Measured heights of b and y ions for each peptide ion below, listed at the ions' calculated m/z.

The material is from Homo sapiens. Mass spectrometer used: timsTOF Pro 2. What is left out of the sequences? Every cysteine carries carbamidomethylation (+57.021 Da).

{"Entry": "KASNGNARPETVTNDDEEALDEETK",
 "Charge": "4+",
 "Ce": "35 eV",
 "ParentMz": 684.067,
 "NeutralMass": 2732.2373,
 "masses": [377.203, 403.201, 506.246, 563.784, 613.318, 621.273, 734.357, 805.394, 919.395, 934.436, 1178.506],
 "heights": [38, 58, 44, 44, 71, 70, 100, 83, 60, 31, 43],
 "label": ["y3", "y7++", "y4", "b11++", "b12++", "y5", "y6", "y7", "y16++", "y8", "y10"]}

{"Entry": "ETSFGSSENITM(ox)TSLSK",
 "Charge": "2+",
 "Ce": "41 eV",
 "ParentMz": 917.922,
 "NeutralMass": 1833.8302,
 "masses": [234.145, 434.261, 465.198, 522.219, 535.309, 682.344, 783.392, 825.326, 896.476, 1010.519, 1139.561, 1226.593, 1370.647],
 "heights": [100, 40, 83, 84, 43, 48, 63, 56, 44, 63, 38, 6, 28],
 "label": ["y2", "y4", "b4", "b5", "y5", "y6", "y7", "b8", "y8", "y9", "y10", "y11", "y13"]}

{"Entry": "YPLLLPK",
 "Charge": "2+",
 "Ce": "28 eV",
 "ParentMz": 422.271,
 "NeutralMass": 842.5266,
 "masses": [244.166, 470.334, 583.418, 680.471, 697.428],
 "heights": [30, 100, 24, 47, 35],
 "label": ["y2", "y4", "y5", "y6", "b6"]}